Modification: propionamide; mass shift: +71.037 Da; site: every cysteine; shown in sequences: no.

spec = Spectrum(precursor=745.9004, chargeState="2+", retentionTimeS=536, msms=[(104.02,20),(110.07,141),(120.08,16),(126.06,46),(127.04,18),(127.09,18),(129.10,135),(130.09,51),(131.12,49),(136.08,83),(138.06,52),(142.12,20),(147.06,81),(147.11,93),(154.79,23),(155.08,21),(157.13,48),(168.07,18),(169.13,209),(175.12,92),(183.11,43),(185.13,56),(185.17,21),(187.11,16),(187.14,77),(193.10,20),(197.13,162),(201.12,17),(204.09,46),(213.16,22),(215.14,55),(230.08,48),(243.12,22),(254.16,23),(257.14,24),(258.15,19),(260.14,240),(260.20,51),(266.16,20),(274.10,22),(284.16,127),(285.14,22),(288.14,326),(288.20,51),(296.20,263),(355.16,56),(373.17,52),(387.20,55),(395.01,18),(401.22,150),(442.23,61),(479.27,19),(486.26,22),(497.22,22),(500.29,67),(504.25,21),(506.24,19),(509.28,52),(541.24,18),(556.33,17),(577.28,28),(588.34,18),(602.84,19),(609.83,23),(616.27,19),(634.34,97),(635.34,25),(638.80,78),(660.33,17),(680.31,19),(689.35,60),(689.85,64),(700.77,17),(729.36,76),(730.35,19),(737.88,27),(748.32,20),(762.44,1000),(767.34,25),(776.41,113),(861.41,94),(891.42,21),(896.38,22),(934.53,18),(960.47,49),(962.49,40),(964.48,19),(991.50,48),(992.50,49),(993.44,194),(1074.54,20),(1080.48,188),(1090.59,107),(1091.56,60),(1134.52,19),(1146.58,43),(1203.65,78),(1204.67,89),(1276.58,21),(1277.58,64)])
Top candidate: ICLVNDPRPQHK
P(correct): 99%
Other contenders: none
Elemental formula: C64H107N21O18S
Theoretical neutral mass: 1489.7824 Da
Error: +2.6 ppm
Explained intensity: 43%
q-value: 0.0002
Protein: Bleomycin hydrolase (BLMH, Q13867)
Location: 268-279
Organism: Homo sapiens
Ion assignments: 762.44: y(6), 288.14: b(2), 260.14: a(2), 401.22: b(3), 110.07: immonium H, 129.10: y(1)-H2O, 1090.59: y(9), 147.11: y(1), 1203.65: y(10), 729.36: b(6), 500.29: b(4), 689.85: y(11)(2+)+i, 442.23: internal LVND, 689.35: y(11)(2+), 387.20: internal CLV, 509.28: y(4), 130.09: y(1)-NH3, 992.50: y(8)+i, 991.50: y(8), 266.16: y(2)-H2O, 479.27: internal PRPQ

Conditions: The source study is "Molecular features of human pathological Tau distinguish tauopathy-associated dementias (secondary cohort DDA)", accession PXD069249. Species: Homo sapiens. Experimental condition: material: brain tissue, Brodmann area 39; extract: sarkosyl-insoluble fraction; clinical group: progressive supranuclear palsy. The digest was prepared with trypsin. Instrument used: Q Exactive HF. Fragmentation used: HCD.